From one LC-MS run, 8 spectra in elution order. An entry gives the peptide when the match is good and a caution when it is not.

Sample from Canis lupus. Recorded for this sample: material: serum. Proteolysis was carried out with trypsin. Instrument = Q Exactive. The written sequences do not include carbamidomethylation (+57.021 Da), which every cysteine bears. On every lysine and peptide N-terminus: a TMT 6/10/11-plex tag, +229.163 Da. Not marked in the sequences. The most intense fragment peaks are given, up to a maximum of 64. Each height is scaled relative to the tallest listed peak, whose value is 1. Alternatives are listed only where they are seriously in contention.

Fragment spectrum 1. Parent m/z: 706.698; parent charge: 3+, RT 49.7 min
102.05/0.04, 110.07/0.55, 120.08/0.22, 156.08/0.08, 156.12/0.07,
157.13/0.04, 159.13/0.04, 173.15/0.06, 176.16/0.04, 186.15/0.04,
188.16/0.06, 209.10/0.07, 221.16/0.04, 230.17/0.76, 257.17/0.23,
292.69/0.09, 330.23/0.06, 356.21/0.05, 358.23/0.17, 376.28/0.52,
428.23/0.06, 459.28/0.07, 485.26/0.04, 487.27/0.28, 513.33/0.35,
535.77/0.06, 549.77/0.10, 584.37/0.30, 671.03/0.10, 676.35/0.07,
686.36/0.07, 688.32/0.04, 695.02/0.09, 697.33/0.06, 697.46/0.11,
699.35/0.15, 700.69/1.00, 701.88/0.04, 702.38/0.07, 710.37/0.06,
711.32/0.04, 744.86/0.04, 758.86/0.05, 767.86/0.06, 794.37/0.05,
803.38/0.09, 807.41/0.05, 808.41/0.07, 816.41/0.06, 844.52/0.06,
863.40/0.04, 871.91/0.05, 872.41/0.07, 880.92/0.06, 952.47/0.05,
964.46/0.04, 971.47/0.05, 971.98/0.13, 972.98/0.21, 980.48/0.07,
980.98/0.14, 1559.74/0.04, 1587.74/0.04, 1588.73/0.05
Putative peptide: unidentified
Precursor neutral mass: 2117.072 Da

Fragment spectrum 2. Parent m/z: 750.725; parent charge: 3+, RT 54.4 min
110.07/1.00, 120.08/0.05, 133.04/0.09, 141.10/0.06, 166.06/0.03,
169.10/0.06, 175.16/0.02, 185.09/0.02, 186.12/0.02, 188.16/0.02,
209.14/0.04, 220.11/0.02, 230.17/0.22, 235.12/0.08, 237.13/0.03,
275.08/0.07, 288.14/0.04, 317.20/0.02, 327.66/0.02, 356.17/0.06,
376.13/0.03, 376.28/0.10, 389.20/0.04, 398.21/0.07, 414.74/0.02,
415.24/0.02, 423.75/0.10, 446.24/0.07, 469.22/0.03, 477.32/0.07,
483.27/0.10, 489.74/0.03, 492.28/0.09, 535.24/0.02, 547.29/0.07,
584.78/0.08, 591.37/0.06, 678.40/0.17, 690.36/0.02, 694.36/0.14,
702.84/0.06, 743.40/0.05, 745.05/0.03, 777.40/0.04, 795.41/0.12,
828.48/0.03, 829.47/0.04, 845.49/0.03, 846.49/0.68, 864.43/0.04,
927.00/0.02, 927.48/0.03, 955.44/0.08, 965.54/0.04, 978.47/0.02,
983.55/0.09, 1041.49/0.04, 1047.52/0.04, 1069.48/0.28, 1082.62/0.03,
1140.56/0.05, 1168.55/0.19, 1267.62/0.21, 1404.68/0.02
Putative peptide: SETFTCNVVHPASNTK
Assignment confidence: almost certain
Modifications: only the fixed ones; Precursor neutral mass: 2249.153 Da
Ions assigned: 376.28 = y1, 477.32 = y2, 591.37 = y3, 678.40 = y4, 846.49 = y6, 983.55 = y7, 492.28 = y7++, 1082.62 = y8, 317.20 = b1, 446.24 = b2, 547.29 = b3, 694.36 = b4, 795.41 = b5, 955.44 = b6, 1069.48 = b7, 1168.55 = b8, 1267.62 = b9, 1404.68 = b10, 702.84 = b10++, 828.48 = y6-H2O, 414.74 = y6-H2O++, 415.24 = y6-NH3++, 965.54 = y7-H2O, 483.27 = y7-H2O++, 777.40 = b5-H2O, 1041.49 = a7, 1140.56 = a8, 745.05 = p-NH3+++, 141.10 = int(PA-CO), 169.10 = int(PA), 209.14 = int(VH-CO), 235.12 = int(HP), 237.13 = int(VH), 275.08 = int(CN), 376.13 = int(TCN), 110.07 = H immonium, 120.08 = F immonium, 133.04 = C(cam) immonium, 230.17 = tag ion

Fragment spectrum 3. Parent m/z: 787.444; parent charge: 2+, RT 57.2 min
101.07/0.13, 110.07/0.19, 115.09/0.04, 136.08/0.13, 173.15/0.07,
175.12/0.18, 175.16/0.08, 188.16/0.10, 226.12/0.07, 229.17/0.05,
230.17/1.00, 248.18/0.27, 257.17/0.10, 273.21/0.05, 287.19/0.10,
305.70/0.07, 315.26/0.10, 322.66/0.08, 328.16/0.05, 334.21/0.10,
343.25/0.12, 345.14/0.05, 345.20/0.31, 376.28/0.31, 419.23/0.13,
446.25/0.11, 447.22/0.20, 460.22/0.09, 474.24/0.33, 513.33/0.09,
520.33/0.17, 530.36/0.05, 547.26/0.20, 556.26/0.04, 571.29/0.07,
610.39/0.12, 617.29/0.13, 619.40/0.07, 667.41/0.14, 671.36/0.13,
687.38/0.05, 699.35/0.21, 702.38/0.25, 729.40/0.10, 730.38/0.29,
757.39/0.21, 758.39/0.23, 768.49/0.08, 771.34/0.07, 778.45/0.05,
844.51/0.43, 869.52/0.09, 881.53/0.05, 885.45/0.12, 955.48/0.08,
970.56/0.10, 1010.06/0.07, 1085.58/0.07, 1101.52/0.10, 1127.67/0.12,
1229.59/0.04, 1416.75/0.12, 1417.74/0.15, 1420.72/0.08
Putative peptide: GCP(+15.99)GLPGAVGSK
Assignment confidence: more likely than not
Precursor neutral mass: 1572.873 Da
Ions assigned: 376.28 = y1, 520.33 = y3, 619.40 = y4, 844.51 = y7, 1127.67 = y10, 287.19 = b1, 447.22 = b2, 617.29 = b4, 730.38 = b5, 955.48 = b8, 419.23 = a2, 702.38 = a5, 778.45 = p-H2O++, 226.12 = int(PGA), 230.17 = tag ion

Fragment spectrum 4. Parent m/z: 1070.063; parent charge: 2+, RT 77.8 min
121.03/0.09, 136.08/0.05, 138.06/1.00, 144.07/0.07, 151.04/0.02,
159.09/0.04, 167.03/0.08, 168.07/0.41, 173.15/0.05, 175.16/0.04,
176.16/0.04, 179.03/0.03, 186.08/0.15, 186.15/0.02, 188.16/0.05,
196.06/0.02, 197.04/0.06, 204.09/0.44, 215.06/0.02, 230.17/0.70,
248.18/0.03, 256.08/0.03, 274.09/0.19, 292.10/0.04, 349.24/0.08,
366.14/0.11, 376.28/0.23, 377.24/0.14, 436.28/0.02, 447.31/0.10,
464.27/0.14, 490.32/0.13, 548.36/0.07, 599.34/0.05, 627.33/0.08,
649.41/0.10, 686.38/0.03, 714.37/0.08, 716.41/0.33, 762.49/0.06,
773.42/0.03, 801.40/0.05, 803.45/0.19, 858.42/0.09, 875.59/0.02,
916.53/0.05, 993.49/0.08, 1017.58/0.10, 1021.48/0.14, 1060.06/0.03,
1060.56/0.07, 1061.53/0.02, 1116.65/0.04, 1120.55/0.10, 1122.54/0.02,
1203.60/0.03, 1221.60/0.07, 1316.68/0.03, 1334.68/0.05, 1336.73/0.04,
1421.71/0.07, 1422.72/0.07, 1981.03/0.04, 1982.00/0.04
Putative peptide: FSYSSGYVTLSPENK with an M+2 precursor
Assignment confidence: almost certain
Modifications: only the fixed ones; Precursor neutral mass: 2138.111 Da (M+2 peak)
Ions assigned: 376.28 = y1, 490.32 = y2, 716.41 = y4, 803.45 = y5, 916.53 = y6, 1017.58 = y7, 1116.65 = y8, 1336.73 = y10, 377.24 = b1, 464.27 = b2, 627.33 = b3, 714.37 = b4, 801.40 = b5, 858.42 = b6, 1021.48 = b7, 1120.55 = b8, 1221.60 = b9, 1334.68 = b10, 1421.71 = b11, 1203.60 = b9-H2O, 1316.68 = b10-H2O, 349.24 = a1, 436.28 = a2, 599.34 = a3, 686.38 = a4, 993.49 = a7, 1060.06 = p-H2O++, 136.08 = Y immonium, 230.17 = tag ion, 1060.56 = p-H2O++ 13C, 1422.72 = b11 13C

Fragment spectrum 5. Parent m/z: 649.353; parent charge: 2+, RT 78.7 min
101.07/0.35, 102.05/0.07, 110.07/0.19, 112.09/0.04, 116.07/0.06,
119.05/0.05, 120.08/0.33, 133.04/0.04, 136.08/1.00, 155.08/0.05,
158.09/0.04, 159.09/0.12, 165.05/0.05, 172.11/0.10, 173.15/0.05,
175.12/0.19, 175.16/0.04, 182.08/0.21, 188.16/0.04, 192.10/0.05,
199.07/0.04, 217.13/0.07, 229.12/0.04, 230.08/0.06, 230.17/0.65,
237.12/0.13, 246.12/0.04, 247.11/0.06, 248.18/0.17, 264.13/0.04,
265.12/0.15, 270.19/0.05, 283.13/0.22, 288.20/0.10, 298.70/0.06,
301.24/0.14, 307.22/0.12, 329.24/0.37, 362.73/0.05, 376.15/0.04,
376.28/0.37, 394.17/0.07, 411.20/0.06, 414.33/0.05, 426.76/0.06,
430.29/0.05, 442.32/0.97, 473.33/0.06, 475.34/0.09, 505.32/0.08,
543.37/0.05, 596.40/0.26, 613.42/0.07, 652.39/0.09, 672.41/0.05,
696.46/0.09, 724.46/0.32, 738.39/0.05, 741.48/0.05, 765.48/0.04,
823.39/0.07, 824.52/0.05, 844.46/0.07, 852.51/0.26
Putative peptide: VLPGQQYTY
Assignment confidence: almost certain
Modifications: only the fixed ones; Precursor neutral mass: 1296.691 Da
Ions assigned: 182.08 = y1, 329.24 = b1, 442.32 = b2, 596.40 = b4, 724.46 = b5, 852.51 = b6, 265.12 = y2-H2O, 301.24 = a1, 414.33 = a2, 696.46 = a5, 824.52 = a6, 155.08 = int(PG), 411.20 = int(PGQQ), 101.07 = Q immonium, 136.08 = Y immonium, 230.17 = tag ion

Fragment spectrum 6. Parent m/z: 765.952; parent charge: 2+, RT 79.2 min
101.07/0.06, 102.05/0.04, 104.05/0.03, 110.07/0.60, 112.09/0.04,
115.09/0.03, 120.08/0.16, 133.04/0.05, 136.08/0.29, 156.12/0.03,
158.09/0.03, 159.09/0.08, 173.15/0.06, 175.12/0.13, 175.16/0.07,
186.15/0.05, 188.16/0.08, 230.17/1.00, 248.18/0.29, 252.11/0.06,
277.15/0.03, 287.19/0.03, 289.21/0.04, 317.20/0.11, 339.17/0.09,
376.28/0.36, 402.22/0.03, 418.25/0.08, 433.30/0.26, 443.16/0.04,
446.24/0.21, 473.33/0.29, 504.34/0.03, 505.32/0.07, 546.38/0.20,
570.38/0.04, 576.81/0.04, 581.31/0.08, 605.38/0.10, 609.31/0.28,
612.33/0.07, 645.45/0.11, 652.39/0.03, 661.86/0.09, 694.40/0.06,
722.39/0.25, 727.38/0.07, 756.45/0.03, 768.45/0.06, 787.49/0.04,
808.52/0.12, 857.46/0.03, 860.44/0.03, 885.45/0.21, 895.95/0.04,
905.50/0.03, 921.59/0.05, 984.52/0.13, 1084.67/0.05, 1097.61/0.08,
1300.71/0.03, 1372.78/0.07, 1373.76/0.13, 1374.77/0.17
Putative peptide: SEYIYVLGK with an M+1 precursor
Assignment confidence: almost certain
Modifications: only the fixed ones; Precursor neutral mass: 1529.889 Da (M+1 peak)
Ions assigned: 376.28 = y1, 433.30 = y2, 546.38 = y3, 645.45 = y4, 921.59 = y6, 1084.67 = y7, 317.20 = b1, 446.24 = b2, 609.31 = b3, 722.39 = b4, 885.45 = b5, 984.52 = b6, 1097.61 = b7, 289.21 = a1, 418.25 = a2, 581.31 = a3, 694.40 = a4, 857.46 = a5, 756.45 = p-H2O++, 102.05 = E immonium, 136.08 = Y immonium, 230.17 = tag ion

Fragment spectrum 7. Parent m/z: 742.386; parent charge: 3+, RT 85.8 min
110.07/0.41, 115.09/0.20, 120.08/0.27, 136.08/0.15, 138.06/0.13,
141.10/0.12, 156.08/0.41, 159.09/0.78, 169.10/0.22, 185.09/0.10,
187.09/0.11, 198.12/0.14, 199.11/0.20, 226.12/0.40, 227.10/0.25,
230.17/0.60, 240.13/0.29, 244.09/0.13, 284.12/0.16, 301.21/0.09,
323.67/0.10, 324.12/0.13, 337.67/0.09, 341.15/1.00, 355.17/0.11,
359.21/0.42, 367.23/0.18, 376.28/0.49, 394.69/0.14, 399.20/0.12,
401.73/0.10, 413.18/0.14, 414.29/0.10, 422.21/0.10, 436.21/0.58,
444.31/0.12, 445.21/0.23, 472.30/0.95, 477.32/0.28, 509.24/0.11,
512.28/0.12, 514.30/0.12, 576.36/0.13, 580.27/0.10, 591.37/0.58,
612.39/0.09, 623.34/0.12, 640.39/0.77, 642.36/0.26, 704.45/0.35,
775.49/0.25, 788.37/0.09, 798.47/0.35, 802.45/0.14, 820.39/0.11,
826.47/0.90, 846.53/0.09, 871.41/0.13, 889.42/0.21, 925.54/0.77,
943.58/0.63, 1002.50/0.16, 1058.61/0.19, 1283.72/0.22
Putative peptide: HFCGGTLISPEWVLTAAH
Assignment confidence: almost certain
Modifications: only the fixed ones; Precursor neutral mass: 2224.136 Da
Ions assigned: 156.08 = y1, 399.20 = y4, 512.28 = y5, 367.23 = b1, 514.30 = b2, 337.67 = b3++, 788.37 = b5, 394.69 = b5++, 889.42 = b6, 445.21 = b6++, 1002.50 = b7, 871.41 = b6-H2O, 436.21 = b6-H2O++, 413.18 = int(PEW), 110.07 = H immonium, 120.08 = F immonium, 159.09 = W immonium, 230.17 = tag ion

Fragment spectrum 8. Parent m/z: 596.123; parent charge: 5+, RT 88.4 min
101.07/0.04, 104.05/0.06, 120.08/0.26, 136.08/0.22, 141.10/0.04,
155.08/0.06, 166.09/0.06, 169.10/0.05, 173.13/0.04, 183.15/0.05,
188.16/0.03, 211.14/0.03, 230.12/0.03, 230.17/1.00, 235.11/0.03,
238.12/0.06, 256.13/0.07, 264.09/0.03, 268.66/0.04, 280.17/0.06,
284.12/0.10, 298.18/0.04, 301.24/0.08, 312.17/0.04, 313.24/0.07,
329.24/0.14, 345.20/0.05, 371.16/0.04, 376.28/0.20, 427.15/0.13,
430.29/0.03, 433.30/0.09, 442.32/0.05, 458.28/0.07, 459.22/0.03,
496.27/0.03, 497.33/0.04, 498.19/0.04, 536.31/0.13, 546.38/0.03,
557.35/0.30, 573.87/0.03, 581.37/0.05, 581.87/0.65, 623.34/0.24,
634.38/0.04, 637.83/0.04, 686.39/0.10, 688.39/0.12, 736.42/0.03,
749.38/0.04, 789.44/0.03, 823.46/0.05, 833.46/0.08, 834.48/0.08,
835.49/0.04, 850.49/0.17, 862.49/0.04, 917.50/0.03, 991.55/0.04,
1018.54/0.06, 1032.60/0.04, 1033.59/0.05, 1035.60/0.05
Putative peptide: DIVMTQTPLSLSVSPGEPASISCK with an M+1 precursor
Assignment confidence: almost certain
Modifications: only the fixed ones; Precursor neutral mass: 2975.579 Da (M+1 peak)
Ions assigned: 376.28 = y1, 536.31 = y2, 268.66 = y2++, 623.34 = y3, 312.17 = y3++, 736.42 = y4, 823.46 = y5, 991.55 = y7, 496.27 = y7++, 637.83 = y10++, 345.20 = b1, 458.28 = b2, 557.35 = b3, 688.39 = b4, 789.44 = b5, 917.50 = b6, 1018.54 = b7, 430.29 = a2, 238.12 = int(PAS-H2O), 256.13 = int(PAS), 280.17 = int(PLS-H2O), 284.12 = int(PGE), 298.18 = int(PLS), 371.16 = int(SPGE), 101.07 = Q immonium, 104.05 = M immonium, 230.17 = tag ion